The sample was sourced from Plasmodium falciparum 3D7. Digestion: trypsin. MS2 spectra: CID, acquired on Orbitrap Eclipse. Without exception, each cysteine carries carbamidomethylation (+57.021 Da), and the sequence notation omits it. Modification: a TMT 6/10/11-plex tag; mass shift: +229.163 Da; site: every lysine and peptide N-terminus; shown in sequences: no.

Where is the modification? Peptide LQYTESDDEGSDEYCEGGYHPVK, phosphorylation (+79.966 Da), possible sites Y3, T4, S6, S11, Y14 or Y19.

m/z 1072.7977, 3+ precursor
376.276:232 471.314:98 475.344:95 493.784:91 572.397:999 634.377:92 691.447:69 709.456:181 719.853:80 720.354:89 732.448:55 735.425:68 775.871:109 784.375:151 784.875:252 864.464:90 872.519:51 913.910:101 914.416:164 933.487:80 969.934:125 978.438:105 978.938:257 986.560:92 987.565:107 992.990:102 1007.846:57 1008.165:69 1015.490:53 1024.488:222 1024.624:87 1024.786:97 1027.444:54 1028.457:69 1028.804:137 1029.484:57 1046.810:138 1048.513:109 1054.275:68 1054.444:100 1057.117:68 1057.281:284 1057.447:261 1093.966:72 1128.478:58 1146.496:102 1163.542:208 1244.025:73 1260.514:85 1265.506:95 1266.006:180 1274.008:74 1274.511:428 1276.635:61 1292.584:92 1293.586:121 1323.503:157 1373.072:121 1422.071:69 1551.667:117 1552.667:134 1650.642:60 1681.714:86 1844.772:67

Looking at b4 at 735.425 and b5 at 864.464, the match is with S6, not with T4. A modification at S6 accounts for b3 at 634.377, b4 at 735.425 and b5 at 864.464, whereas one at Y3 does not. There is a fit between y14^2+ at 913.910, y15^2+ at 978.438 and b7 at 1146.496 and S6, and none between y14^2+ at 913.910, y15^2+ at 978.438 and b7 at 1146.496 and S11. The modification is placed on S6, which gives LQYTES(ph)DDEGSDEYCEGGYHPVK.

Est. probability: 98%
Identified fragments:
376.276	y1
475.344	y2
572.397	y3
709.456	y4
872.519	y5
986.560	y7
493.784	y7^2+
719.853	y10^2+
784.375	y11^2+
913.910	y14^2+
978.438	y15^2+
471.314	b2
634.377	b3
735.425	b4
864.464	b5
1146.496	b7
691.447	y4-18
1027.444	y16-17^2+
933.487	b6-98
1048.513	b7-98
1128.478	b7-18
1163.542	b8-98
1292.584	b9-98
1551.667	b12-98
1274.008	b20-98^2+
720.354	y10^2+ 13C
784.875	y11^2+ 13C
914.416	y14^2+ 13C
987.565	y7 13C
1293.586	b9-98 13C
1552.667	b12-98 13C